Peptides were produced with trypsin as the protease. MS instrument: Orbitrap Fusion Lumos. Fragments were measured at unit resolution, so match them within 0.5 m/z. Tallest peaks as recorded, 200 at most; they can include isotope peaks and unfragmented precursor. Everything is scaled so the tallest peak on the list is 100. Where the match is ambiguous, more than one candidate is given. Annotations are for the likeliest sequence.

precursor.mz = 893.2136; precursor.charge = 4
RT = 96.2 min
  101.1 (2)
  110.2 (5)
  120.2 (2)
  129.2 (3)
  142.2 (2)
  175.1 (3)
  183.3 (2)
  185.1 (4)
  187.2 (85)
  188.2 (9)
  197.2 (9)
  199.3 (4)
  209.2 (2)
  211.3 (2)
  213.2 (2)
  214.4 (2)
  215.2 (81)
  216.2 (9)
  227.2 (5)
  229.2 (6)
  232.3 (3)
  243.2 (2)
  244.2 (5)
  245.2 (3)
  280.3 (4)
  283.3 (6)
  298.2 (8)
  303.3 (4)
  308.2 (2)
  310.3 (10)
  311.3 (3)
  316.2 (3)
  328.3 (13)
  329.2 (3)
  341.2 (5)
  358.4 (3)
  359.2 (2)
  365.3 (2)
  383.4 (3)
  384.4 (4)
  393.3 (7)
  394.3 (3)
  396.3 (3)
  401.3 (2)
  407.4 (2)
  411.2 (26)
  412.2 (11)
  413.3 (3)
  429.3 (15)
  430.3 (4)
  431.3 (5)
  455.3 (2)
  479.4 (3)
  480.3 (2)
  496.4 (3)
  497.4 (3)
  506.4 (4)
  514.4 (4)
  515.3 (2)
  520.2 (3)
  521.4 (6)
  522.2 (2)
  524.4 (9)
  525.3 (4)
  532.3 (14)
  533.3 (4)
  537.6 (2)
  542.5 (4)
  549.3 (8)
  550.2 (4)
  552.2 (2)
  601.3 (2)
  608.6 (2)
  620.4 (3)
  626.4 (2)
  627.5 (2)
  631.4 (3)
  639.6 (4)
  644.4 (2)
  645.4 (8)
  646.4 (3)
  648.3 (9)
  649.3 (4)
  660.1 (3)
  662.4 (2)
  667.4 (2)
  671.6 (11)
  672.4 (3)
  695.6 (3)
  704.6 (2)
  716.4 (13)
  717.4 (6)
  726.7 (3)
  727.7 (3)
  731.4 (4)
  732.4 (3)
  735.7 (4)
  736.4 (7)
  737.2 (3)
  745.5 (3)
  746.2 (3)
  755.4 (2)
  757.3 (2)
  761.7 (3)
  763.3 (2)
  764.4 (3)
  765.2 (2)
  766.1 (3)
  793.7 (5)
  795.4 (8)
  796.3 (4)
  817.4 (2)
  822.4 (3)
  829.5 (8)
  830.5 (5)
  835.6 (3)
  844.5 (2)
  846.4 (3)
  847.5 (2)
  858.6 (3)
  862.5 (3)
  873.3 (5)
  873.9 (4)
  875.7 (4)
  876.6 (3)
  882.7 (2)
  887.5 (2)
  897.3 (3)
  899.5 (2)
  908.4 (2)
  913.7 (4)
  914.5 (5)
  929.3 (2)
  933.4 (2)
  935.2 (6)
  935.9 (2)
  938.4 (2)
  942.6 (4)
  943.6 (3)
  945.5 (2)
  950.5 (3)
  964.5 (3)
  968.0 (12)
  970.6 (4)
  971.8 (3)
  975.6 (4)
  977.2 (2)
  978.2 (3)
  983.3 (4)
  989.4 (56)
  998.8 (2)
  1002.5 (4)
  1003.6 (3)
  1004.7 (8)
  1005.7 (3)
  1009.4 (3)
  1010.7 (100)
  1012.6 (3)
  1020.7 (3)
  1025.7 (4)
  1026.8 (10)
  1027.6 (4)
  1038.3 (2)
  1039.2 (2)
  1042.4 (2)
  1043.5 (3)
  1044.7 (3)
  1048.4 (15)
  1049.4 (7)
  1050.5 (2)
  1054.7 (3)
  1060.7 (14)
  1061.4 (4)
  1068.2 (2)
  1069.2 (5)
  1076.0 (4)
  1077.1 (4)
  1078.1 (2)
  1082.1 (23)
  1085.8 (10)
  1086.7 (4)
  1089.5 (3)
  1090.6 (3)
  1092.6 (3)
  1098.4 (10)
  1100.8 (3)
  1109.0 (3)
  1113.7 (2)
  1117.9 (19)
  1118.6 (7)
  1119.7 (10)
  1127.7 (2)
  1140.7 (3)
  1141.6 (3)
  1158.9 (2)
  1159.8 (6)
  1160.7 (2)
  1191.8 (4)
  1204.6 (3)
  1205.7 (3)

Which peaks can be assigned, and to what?
175.1 [y1 +R]; 232.3 [y2 +G]; 303.3 [y3 +A]; 431.3 [y4 +Q]; 532.3 [y5 +T]; 645.4 [y6 +I]; 716.4 [y7 +A]; 829.5 [y8 +L]; 942.6 [y9 +L]; 671.6 [y12^2+ +HDM[Oxidation]]; 1117.9 [y20^2+]; 1119.7 [y30^3+]; 215.2 [b2 +TL]; 328.3 [b3 +I]; 429.3 [b4 +T]; 542.5 [b5 +L]; 1090.6 [b10]; 197.2 [b2-H2O]; 310.3 [b3-H2O]; 411.2 [b4-H2O]; 524.4 [b5-H2O]; 187.2 [a2]; 110.2 [imm. H]; 430.3 [b4 isotope]; 525.3 [b5-H2O isotope]; 533.3 [y5 isotope]; 646.4 [y6 isotope]; 830.5 [y8 isotope]

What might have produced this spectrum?
TLITLPENAHVM[Oxidation]PPLVIEDEHDM[Oxidation]LLAITQAGR 99%

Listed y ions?
y1, y2, y3, y4, y5, y6, y7, y8, y9, y12, y20 and y30.

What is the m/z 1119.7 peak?
You are looking at y30^3+ at m/z 1119.7, which corresponds to the last 30 residues (ITLPENAHVMPPLVIEDEHDMLLAITQAGR), charge 3+.

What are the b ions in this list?
b2, b3, b4, b5 and b10.

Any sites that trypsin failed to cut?
Missed sites: 0.